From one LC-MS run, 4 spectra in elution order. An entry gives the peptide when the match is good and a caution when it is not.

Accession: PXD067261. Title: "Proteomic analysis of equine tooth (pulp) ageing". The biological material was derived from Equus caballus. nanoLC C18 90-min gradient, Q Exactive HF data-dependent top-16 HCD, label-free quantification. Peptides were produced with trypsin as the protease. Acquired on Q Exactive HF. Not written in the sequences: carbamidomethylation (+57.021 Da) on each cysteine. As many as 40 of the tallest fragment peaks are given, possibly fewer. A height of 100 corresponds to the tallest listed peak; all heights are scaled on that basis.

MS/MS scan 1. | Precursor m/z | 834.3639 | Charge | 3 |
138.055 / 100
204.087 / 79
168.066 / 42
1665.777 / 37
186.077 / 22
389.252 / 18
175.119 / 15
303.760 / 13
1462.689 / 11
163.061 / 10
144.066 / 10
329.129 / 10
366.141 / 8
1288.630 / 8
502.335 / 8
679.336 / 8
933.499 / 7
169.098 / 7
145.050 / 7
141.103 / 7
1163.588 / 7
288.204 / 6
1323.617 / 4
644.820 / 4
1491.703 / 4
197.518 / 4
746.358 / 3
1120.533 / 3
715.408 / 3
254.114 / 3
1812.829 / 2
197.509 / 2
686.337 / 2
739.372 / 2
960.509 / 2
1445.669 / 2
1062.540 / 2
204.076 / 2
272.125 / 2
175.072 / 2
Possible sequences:
#1 SSPACTENNITIR with an N-glycan of about 1038 Da, composition not settled: very likely
Fragment assignments: 138.06 = HexNAc fragment oxonium, 141.10 = internal PA-28, 144.07 = HexNAc fragment oxonium, 168.07 = HexNAc-2H2O oxonium, 169.10 = internal PA, 175.07 = b2, 175.12 = y1, 186.08 = HexNAc-H2O oxonium, 204.09 = HexNAc oxonium, 254.11 = b3-18, 272.13 = b3, 288.20 = y2, 329.13 = internal PAC, 366.14 = HexHexNAc oxonium, 389.25 = y3, 502.34 = y4, 644.82 = y11^2, 679.34 = y12-18^2, 960.51 = y8, 1120.53 = y9, 1288.63 = y11, 1462.69 = Y0, 1665.78 = Y1

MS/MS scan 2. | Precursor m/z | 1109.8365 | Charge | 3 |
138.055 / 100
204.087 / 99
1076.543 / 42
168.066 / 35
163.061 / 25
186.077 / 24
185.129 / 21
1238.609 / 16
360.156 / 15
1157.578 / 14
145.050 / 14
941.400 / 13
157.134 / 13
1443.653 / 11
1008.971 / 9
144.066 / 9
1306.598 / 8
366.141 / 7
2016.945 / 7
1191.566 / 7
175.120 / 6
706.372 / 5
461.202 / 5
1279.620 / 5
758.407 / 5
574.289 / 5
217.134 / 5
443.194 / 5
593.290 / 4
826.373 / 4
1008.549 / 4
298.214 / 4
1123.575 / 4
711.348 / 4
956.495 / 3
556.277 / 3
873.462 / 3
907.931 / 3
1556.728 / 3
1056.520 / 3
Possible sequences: no peptide assigned

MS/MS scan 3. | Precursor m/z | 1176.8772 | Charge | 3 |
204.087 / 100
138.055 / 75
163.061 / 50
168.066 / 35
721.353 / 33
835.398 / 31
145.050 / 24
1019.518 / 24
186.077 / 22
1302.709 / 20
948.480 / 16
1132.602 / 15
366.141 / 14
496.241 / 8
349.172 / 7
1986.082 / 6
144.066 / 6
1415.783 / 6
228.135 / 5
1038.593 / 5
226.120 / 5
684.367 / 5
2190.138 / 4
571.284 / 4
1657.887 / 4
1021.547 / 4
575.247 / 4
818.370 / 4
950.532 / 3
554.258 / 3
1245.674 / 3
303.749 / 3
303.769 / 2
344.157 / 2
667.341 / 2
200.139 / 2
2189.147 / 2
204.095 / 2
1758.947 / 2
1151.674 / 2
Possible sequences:
#1 N[Glycan:HexNAc2Hex7]LTNQLGLLAINPQFSDK via the M+2 peak: very likely
Fragment assignments: 138.06 = HexNAc fragment oxonium, 144.07 = HexNAc fragment oxonium, 168.07 = HexNAc-2H2O oxonium, 186.08 = HexNAc-H2O oxonium, 200.14 = a2, 204.09 = HexNAc oxonium, 226.12 = internal PQ, 228.14 = b2, 344.16 = internal TNQ, 349.17 = y3, 366.14 = HexHexNAc oxonium, 496.24 = y4, 554.26 = b5-17, 571.28 = b5, 575.25 = internal PQFSD, 667.34 = b6-17, 684.37 = b6, 721.35 = y6, 818.37 = y7-17, 835.40 = y7, 948.48 = y8, 950.53 = b9-17, 1019.52 = y9, 1038.59 = b10, 1132.60 = y10, 1151.67 = b11, 1245.67 = y11, 1302.71 = y12, 1415.78 = y13, 1657.89 = y15, 1758.95 = y16, 1986.08 = Y0, 2189.15 = Y1, 2190.14 = Y1 isotope

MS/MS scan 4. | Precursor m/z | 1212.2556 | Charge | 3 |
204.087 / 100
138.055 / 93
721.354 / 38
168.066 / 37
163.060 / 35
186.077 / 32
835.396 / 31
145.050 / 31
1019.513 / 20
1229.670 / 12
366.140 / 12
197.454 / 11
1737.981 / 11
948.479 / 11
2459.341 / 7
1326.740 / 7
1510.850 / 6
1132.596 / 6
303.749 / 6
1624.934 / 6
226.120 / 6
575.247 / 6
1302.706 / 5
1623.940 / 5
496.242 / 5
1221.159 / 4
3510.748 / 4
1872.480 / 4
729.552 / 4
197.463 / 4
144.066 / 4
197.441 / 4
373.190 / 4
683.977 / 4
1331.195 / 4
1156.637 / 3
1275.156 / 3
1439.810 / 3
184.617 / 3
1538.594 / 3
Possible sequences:
#1 LRNLTNQLGLLAINPQFSDK carrying about 1378 Da of N-glycan of unsettled composition, taking the precursor as the M+1 isotope peak: very likely
Fragment assignments: 138.06 = HexNAc fragment oxonium, 144.07 = HexNAc fragment oxonium, 168.07 = HexNAc-2H2O oxonium, 186.08 = HexNAc-H2O oxonium, 204.09 = HexNAc oxonium, 226.12 = internal PQ, 366.14 = HexHexNAc oxonium, 373.19 = internal PQF, 496.24 = y4, 575.25 = internal PQFSD, 721.35 = y6, 835.40 = y7, 948.48 = y8, 1019.51 = y9, 1132.60 = y10, 1229.67 = Y1^2, 1302.71 = y12, 1331.20 = Y2^2